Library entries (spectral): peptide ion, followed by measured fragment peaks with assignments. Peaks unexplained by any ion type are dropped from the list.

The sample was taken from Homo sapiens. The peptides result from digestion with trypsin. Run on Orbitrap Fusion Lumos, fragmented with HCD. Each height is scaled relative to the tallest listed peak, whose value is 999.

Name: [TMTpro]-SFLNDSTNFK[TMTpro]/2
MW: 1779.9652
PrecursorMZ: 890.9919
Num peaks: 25
305.214 423 tag ion
364.250 89 a1
392.246 516 b1
451.319 999 y1
511.319 138 a2
539.314 309 b2
598.387 387 y2
624.404 128 a3
652.398 346 b3
712.430 300 y3
766.439 258 b4
813.478 180 y4
881.467 819 b5
881.987 231 parent-H2O(2+)
900.508 603 y5
968.496 230 b6
1015.535 261 y6
1051.535 103 b7-H2O
1069.543 113 b7
1129.576 296 y7
1183.587 473 b8
1242.656 144 y8
1302.660 110 a9
1330.653 156 b9
1389.725 192 y9
Confidence: confident

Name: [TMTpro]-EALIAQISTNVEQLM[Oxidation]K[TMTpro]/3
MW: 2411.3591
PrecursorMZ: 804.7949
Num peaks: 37
200.103 172 AQ internal
214.155 47 QI-CO internal
216.098 61 TN internal
242.149 40 QI internal
305.214 69 tag ion
313.187 70 IAQ internal
356.223 41 y3(2+)
402.198 56 STNV internal
434.257 111 b1
451.320 571 y1
505.294 215 b2
534.358 397 y2-CH4SO
590.384 55 a3
598.356 546 y2
618.378 959 b3
647.442 212 y3-CH4SO
703.467 38 a4
711.440 285 y3
731.463 999 b4
775.501 117 y4-CH4SO
802.500 578 b5
822.474 57 y4-NH3
839.498 175 y4
902.564 74 a6
904.543 227 y5-CH4SO
930.558 901 b6
950.530 65 y5-H2O
968.540 269 y5
1003.610 56 y6-CH4SO
1043.642 313 b7
1067.610 56 y6
1112.662 38 b8-H2O
1117.654 41 y7-CH4SO
1130.674 77 b8
1213.713 40 b9-H2O
1345.767 38 b10
1369.734 46 y9
Confidence: confident

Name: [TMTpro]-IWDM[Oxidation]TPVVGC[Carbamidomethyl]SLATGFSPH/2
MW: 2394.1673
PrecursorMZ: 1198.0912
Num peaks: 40
110.071 264 immonium H
120.081 38 immonium F
156.077 727 y1
157.097 35 VG internal
235.119 722 y2-H2O
253.129 999 y2
296.196 50 PVV internal
305.214 133 tag ion
322.151 59 y3-H2O
340.161 277 y3
390.304 269 a1
418.299 683 b1
487.230 63 y4
544.251 191 y5
576.382 41 a2
604.379 157 b2
627.288 47 y6-H2O
645.299 209 y6
691.410 55 a3
716.336 209 y7
719.405 462 b3
802.442 153 b4-CH4SO
829.421 39 y8
866.441 139 b4
903.490 309 b5-CH4SO
916.451 66 y9
949.477 38 b5-H2O
967.488 372 b5
1099.610 196 b7-CH4SO
1133.505 159 y11
1134.505 162 y11 13C
1135.612 54 a7
1163.609 209 b7
1189.583 47 parent-NH3(2+)
1232.574 57 y12
1233.575 71 y12 13C
1234.682 42 a8
1262.680 112 b8
1428.694 130 y14
1429.697 218 y14 13C
Confidence: confident

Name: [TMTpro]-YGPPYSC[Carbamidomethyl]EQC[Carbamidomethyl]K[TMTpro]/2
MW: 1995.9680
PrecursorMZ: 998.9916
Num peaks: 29
305.214 369 tag ion
440.283 397 a1
451.319 339 y1
468.277 999 b1
525.299 724 b2
611.350 406 y2
622.352 75 b3
688.320 51 y8(2+)
722.382 93 y3-NH3
734.282 64 PPYSC[Carbamidomethyl]E internal
736.844 339 y9(2+)
739.409 270 y3
854.472 178 a5
868.451 200 y4
882.467 275 b5
969.499 167 b6
989.987 74 parent-H2O(2+)
1028.481 317 y5
1115.513 516 y6
1129.531 105 b7
1230.585 47 a8
1258.574 150 b8
1278.576 120 y7
1358.627 58 a9
1375.629 375 y8
1386.631 143 b9
1472.683 491 y9
1529.705 618 y10
1546.656 56 b10
Confidence: confident

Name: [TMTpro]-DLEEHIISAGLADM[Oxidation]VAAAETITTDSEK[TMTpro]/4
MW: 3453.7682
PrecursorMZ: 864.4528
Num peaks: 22
451.320 656 y1
464.738 488 b5(2+)
521.280 220 b6(2+)
577.821 252 b7(2+)
580.362 276 y2
667.394 499 y3
685.367 632 b10(2+)
741.909 504 b11(2+)
777.428 323 b12(2+)
782.422 421 y4
791.410 248 b4
834.941 999 b13(2+)
883.468 491 y5
908.459 675 b14(2+)
908.960 828 b14(2+) 13C
957.993 285 b15(2+)
984.515 895 y6
993.511 273 b16(2+)
1029.030 171 b17(2+)
1041.552 169 b6
1097.600 179 y7
1154.637 223 b7
Confidence: confident